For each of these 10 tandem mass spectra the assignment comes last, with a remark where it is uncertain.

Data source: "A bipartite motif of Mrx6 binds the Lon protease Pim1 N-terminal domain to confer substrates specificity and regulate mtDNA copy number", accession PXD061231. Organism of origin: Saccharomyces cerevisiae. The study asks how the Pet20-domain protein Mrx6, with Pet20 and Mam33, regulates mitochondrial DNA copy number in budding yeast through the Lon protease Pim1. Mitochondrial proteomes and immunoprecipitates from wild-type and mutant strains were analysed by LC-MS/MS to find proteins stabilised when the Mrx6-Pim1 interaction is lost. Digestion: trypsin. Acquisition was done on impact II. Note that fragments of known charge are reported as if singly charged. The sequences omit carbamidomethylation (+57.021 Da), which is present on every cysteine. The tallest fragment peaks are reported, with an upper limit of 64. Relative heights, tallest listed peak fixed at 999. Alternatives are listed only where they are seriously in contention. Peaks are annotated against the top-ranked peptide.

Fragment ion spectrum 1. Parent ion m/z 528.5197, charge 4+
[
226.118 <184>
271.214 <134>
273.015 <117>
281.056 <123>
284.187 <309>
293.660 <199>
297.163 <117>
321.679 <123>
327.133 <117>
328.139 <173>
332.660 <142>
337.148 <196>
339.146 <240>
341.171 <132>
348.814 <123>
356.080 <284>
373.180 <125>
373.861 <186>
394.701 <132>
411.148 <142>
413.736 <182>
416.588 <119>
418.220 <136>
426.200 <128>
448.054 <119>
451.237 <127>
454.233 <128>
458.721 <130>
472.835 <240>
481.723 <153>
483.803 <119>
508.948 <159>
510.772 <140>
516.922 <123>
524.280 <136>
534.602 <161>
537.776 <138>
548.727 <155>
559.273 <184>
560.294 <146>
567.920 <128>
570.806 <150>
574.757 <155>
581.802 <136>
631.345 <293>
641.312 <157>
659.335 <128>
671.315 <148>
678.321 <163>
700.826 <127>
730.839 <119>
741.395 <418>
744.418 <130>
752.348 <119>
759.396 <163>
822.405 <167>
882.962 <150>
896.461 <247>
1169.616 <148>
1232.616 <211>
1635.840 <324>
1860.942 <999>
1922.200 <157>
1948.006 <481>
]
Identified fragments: 631.345 (y5), 759.396 (y6), 896.461 (y7), 1635.840 (y14), 1860.942 (y16), 1948.006 (y17), 373.180 (y3-NH3), 741.395 (y6-H2O)
Peptide call: YSPQNPRPFAGHQQISQR (fairly confident)

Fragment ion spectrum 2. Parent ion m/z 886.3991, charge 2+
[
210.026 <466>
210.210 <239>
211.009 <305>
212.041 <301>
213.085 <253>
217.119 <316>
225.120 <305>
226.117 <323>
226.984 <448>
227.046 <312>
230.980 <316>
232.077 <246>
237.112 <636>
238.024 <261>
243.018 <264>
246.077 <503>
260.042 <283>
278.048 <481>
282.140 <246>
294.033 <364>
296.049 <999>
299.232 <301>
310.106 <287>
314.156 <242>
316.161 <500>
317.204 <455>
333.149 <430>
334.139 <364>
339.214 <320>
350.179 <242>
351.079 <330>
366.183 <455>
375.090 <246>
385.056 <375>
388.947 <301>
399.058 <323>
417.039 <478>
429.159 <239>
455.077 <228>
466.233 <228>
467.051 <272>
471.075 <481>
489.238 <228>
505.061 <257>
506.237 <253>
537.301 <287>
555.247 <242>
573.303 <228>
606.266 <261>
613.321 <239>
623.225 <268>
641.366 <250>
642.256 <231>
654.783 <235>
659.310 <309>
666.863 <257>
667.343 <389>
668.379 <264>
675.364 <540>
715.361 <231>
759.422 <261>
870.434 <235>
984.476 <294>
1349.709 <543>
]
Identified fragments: 537.301 (y5), 870.434 (y8), 984.476 (y9), 310.106 (b3-NH3)
Peptide call: NDPDQAFNFGEYGGLK (tentative)

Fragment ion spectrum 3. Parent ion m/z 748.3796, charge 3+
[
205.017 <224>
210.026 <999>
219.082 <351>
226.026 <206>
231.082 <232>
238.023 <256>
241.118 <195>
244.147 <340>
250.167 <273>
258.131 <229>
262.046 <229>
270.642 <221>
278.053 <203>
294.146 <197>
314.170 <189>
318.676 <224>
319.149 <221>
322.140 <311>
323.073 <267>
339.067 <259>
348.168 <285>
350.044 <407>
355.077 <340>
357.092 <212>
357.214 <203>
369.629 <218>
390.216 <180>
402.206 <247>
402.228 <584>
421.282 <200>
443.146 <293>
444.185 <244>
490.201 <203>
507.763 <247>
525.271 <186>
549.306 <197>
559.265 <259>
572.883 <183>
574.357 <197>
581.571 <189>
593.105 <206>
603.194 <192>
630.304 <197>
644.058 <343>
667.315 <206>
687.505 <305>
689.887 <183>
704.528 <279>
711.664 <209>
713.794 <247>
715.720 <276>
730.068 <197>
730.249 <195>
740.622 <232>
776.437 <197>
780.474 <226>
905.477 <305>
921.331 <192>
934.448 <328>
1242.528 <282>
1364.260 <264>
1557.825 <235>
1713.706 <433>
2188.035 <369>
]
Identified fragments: 402.228 (y4), 549.306 (y5), 776.437 (y7), 905.477 (y8), 322.140 (b3), 294.146 (a3)
Peptide call: YGTVVIADEVYQENIFPGTK (fairly confident)

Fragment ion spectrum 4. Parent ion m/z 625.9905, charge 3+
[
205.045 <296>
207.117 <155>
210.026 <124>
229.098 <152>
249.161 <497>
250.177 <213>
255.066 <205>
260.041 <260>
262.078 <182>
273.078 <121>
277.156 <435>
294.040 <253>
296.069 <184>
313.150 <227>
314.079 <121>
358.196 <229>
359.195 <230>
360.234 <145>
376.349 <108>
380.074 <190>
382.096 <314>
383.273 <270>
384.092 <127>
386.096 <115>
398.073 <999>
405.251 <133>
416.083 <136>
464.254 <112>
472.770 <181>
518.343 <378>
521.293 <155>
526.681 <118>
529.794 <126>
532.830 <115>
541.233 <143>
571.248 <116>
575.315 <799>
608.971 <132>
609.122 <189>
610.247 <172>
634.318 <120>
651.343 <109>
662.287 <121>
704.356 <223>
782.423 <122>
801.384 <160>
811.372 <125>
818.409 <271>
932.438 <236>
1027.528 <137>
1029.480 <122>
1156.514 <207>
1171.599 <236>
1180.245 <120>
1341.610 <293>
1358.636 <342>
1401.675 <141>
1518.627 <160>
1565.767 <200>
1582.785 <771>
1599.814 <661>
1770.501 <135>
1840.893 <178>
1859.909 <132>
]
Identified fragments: 575.315 (y5), 704.356 (y6), 818.409 (y7), 932.438 (y8), 1358.636 (y12), 1599.814 (y14), 277.156 (b2), 405.251 (b3), 518.343 (b4), 472.770 (b8²⁺), 529.794 (b9²⁺), 359.195 (y3-NH3), 801.384 (y7-NH3), 1029.480 (y9-NH3), 1156.514 (y10-H2O), 1341.610 (y12-NH3), 1582.785 (y14-NH3), 464.254 (b8-NH3²⁺), 249.161 (a2), 313.150 (internal PSQ)
Peptide call: YIKLPSQNNNEAQQTK (fairly confident)

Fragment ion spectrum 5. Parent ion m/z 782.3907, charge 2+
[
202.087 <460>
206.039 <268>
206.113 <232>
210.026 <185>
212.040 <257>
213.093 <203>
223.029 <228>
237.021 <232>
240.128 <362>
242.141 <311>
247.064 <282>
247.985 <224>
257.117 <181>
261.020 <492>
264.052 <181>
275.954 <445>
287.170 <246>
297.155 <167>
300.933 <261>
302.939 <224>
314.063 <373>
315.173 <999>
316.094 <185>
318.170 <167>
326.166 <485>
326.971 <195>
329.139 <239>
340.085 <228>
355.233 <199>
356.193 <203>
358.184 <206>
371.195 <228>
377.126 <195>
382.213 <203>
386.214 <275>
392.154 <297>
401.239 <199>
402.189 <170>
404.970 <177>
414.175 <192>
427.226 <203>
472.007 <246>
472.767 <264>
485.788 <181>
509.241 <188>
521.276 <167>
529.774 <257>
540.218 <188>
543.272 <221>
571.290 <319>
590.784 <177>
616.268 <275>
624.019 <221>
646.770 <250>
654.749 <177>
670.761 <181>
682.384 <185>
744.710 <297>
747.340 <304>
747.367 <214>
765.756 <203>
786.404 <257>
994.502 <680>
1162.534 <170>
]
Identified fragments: 571.290 (b6), 297.155 (b3-H2O), 287.170 (a3)
Peptide call: SNLAGQPAAAYTNTGK (tentative)

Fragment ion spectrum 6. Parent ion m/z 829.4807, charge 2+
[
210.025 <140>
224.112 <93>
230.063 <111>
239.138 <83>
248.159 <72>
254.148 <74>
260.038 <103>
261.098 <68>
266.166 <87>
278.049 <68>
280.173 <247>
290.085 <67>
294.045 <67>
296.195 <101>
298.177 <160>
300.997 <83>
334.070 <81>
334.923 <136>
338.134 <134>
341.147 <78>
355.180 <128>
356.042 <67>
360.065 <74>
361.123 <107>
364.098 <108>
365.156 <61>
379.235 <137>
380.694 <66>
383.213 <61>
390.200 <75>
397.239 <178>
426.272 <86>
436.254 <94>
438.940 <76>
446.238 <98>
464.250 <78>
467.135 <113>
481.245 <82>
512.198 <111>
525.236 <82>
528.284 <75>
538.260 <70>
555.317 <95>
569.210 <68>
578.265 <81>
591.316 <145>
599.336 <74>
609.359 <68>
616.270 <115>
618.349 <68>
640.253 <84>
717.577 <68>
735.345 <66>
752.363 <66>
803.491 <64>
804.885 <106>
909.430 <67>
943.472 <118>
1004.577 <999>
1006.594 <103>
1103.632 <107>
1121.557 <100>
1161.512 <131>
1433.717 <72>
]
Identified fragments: 1004.577 (y8), 1103.632 (y9), 555.317 (b6), 436.254 (b5-H2O)
Peptide call: IGSPVTVPILTELYR (tentative)

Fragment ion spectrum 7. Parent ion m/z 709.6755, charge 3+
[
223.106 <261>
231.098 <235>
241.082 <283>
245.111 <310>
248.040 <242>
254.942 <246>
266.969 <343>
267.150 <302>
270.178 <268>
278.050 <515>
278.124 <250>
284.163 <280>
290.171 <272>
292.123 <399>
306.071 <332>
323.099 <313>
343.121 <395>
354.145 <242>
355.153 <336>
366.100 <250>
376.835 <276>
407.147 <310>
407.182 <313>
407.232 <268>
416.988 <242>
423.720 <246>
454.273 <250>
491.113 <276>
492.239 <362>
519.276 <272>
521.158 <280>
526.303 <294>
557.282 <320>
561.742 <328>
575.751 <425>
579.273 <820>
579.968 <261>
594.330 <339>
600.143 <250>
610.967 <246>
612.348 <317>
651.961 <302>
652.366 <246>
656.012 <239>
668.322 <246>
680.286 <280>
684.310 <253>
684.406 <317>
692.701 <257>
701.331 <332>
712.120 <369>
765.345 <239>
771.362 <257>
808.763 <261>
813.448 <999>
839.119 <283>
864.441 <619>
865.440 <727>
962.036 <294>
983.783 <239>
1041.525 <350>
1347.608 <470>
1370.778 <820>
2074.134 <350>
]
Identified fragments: 492.239 (y4), 579.273 (y5), 864.441 (y8), 575.751 (b9²⁺), 423.720 (y8-H2O²⁺)
Peptide call: MFDHDVEYLITALSSETR (tentative)

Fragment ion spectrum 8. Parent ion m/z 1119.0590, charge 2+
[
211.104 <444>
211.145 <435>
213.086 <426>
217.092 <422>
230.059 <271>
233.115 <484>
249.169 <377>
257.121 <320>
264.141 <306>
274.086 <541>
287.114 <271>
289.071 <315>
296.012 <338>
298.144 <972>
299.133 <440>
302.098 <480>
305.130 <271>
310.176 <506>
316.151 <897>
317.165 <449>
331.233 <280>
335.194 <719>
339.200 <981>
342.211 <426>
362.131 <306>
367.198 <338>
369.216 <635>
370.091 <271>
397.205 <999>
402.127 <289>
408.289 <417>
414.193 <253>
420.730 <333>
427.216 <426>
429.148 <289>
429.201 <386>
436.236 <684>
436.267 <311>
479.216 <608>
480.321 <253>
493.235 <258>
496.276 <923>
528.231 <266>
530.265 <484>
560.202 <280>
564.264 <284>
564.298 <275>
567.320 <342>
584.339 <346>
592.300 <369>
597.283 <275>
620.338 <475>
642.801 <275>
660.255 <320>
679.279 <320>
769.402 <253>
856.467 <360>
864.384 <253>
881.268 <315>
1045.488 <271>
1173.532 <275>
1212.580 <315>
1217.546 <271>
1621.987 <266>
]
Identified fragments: 335.194 (y3), 436.236 (y4), 1045.488 (y9), 1173.532 (y10), 339.200 (b3), 642.801 (y11-NH3²⁺), 620.338 (b6-H2O)
Peptide call: QLPLGEVAQQQYDSMITSTK (fairly confident)

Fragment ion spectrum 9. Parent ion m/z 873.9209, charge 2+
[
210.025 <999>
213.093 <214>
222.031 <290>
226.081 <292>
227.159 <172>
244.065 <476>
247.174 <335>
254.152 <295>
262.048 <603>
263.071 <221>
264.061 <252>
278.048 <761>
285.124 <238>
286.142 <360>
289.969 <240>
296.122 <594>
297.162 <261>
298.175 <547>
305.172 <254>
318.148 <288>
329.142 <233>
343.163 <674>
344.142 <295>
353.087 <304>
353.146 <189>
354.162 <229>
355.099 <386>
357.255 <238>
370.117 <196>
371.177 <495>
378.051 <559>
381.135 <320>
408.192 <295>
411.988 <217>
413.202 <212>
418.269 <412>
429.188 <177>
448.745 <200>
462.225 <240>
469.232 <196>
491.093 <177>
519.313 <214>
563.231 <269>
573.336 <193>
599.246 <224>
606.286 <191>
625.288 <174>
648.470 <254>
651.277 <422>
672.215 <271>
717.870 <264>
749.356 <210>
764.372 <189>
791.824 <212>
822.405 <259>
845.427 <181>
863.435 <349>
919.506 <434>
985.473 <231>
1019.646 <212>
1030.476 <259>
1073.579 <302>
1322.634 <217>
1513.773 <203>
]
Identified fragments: 408.192 (y3), 651.277 (y5), 764.372 (y6), 863.435 (y7), 845.427 (y7-H2O), 1322.634 (b12-NH3)
Peptide call: ANINDLNEVLDQCTK (fairly confident)

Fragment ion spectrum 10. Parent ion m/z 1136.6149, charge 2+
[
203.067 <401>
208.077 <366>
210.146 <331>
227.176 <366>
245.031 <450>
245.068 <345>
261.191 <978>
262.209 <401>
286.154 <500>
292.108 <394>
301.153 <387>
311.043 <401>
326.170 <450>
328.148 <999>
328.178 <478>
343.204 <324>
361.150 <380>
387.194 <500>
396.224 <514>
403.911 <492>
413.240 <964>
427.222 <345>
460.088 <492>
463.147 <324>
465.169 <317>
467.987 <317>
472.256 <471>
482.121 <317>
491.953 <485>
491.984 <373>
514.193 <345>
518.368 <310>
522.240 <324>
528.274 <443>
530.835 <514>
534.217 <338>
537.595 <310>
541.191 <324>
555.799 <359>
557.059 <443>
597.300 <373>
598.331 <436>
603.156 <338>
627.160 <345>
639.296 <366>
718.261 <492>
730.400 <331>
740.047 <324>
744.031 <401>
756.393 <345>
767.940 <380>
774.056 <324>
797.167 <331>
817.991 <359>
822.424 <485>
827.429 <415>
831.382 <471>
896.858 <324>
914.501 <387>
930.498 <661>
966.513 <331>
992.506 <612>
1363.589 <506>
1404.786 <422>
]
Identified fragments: 992.506 (y9), 930.498 (y19²⁺), 413.240 (b4), 756.393 (b9)
Peptide call: DLLAGTAGGIAQVLVGQPFDTTK (tentative)